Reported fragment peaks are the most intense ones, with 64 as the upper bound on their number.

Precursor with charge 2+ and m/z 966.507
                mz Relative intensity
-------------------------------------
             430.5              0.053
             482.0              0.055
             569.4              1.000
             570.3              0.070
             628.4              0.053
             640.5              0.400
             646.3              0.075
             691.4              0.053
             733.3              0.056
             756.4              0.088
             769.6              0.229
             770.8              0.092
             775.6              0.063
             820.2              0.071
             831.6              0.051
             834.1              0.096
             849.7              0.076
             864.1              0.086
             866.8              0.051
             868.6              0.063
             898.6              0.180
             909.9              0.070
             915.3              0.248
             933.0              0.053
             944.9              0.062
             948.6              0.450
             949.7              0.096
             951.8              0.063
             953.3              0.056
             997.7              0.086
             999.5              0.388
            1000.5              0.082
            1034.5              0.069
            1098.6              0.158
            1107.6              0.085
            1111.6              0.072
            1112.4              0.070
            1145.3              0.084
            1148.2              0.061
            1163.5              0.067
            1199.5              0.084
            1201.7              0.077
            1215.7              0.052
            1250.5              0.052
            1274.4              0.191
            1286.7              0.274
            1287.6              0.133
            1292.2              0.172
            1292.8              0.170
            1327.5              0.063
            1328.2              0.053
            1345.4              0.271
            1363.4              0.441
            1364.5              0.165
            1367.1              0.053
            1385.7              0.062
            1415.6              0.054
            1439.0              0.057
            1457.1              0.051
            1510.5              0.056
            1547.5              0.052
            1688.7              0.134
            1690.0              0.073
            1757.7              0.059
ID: SFLQAVSTVTEEAPSPLR 0.99
Mods: none | Formula: C85H138N22O29 | Intensity explained: 53% | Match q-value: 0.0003 | Protein's organism: Oryza sativa | Measured neutral mass: 1930.999 Da | Order not fixed by the main ion series: S1-F2, L3-A5, P14-R18
Identified fragments: y5 (569.4) | y6 (640.5) | y7 (769.6) | y8 (898.6) | y9 (999.5) | y10 (1098.6) | y11 (1199.5) | y12 (1286.7) | y13 (1385.7) | y16^2 (849.7) | b6 (646.3) | b7 (733.3) | b10 (1034.5) | b11 (1163.5) | b12 (1292.8) | b13 (1363.4) | b6-H2O (628.4) | y5 isotope (570.3) | y7 isotope (770.8) | y9 isotope (1000.5) | y12 isotope (1287.6) | b13 isotope (1364.5)

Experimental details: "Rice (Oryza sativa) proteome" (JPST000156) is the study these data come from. The sample is from Oryza sativa. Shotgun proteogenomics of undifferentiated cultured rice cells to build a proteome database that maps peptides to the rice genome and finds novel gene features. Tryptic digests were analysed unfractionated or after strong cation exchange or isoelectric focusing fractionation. The digesting enzyme was trypsin. These spectra were measured on LTQ Orbitrap. Fragment m/z values are accurate only to about 0.5.